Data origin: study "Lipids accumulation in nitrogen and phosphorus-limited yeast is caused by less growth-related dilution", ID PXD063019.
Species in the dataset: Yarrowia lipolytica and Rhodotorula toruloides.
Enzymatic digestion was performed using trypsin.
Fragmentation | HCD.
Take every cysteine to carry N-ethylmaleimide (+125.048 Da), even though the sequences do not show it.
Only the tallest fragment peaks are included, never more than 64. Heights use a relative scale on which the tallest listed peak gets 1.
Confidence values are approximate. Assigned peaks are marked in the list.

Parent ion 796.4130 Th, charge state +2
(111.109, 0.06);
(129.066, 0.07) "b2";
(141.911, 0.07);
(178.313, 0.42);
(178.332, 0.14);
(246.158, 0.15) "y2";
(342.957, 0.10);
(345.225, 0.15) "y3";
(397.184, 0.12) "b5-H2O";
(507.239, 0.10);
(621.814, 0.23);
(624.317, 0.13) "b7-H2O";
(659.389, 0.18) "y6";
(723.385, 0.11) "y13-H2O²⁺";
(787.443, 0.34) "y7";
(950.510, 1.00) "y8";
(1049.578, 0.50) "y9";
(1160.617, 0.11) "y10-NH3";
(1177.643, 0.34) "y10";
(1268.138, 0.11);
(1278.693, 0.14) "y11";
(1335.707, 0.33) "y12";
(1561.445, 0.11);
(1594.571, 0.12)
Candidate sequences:
- GAQGTQVYQNTVVAR (0.99)
Molecular formula: C67H110N22O23 | Theoretical neutral mass: 1590.8114 Da | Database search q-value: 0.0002 | Measured neutral mass: 1590.811 Da